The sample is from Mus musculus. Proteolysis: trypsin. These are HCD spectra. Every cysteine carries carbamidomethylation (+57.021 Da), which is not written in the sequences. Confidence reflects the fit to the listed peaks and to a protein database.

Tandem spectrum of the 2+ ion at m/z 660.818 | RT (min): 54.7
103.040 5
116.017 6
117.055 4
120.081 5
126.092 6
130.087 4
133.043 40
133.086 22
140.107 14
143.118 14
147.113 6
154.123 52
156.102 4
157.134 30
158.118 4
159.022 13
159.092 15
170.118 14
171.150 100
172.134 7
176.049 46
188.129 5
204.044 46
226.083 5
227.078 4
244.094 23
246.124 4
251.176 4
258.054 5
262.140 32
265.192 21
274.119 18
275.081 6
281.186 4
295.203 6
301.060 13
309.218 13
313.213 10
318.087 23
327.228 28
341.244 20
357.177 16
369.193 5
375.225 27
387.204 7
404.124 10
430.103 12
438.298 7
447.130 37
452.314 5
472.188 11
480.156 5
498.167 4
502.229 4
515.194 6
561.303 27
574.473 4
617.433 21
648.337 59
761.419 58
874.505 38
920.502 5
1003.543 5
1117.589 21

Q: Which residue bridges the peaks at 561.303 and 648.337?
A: Between the peaks lies a gap of 87.034, matching serine (S), for which the residue mass is 87.032.

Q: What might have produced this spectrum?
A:
  [Carbamyl]-CNEIISWLDK (prob. 90%)

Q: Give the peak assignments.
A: 147.113 y1 | 262.140 y2 | 375.225 y3 | 561.303 y4 | 648.337 y5 | 761.419 y6 | 874.505 y7 | 1003.543 y8 | 1117.589 y9 | 204.044 b1 | 318.087 b2 | 447.130 b3 | 130.087 y1-NH3 | 301.060 b2-NH3 | 430.103 b3-NH3 | 176.049 a1 | 226.083 int. NE-H2O | 244.094 int. NE | 246.124 int. SW-CO | 274.119 int. SW | 357.177 int. NEI | 369.193 int. ISW-H2O | 387.204 int. ISW | 502.229 int. SWLD | 133.043 Imm-C(cam) | 159.092 Imm-W